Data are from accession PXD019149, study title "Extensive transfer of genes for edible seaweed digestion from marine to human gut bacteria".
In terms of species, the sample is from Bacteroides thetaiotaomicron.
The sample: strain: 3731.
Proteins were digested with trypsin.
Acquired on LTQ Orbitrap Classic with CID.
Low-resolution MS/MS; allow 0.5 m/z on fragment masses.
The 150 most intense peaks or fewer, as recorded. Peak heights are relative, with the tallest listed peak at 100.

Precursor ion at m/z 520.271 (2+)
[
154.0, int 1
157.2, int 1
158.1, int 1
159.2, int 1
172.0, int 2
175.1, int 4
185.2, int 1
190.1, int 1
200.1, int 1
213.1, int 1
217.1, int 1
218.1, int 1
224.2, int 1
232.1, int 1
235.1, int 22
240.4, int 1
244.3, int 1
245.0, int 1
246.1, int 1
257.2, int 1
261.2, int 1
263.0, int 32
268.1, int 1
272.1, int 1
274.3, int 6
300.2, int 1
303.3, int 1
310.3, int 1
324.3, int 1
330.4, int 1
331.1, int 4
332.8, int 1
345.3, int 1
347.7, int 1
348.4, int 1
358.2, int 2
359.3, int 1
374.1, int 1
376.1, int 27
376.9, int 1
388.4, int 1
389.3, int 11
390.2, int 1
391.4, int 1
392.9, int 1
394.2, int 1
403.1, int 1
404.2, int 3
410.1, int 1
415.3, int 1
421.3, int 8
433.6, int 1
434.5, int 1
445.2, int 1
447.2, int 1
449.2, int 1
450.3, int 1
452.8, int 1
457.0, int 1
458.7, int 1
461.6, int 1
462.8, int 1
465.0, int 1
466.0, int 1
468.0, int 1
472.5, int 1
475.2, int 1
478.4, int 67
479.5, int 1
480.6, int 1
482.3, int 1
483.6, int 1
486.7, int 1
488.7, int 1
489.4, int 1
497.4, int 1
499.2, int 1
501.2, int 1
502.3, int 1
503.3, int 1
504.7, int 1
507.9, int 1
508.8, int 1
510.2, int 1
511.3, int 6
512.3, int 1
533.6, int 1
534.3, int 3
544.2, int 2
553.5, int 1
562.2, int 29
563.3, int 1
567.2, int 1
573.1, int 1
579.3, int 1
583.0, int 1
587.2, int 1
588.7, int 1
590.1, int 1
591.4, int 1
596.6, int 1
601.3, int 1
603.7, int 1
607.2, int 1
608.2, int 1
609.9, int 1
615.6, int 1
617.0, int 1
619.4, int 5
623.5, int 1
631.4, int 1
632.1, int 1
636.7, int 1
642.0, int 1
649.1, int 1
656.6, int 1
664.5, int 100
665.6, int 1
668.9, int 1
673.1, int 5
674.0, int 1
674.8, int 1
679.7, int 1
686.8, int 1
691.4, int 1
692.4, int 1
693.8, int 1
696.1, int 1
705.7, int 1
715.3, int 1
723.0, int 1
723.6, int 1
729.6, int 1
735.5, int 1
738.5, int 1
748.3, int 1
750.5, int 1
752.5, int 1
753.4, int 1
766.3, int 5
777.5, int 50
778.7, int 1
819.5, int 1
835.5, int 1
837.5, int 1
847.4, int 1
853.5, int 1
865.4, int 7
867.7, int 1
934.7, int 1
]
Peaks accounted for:
175.1 → y1
235.1 → a2
263.0 → b2
274.3 → y2
376.1 → b3
376.9 → b3+i
389.3 → y6^2
404.2 → y3-NH3
421.3 → y3
478.4 → y4
479.5 → y4+i
511.3 → prec-H2O^2
534.3 → a4
544.2 → b4-H2O
562.2 → b4
563.3 → b4+i
619.4 → b5
664.5 → y5
665.6 → y5+i
766.3 → b6
777.5 → y6
778.7 → y6+i
865.4 → b7
Best hit: DFLWGFVR (confidence 0.99)
PTMs: none; Formula: C52H70N12O11; Theoretical neutral mass: 1038.5287 Da; Explained intensity: 90%; Backbone bonds with an ion: 6 of 7; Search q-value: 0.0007; Stretches of unproven order: D1-F2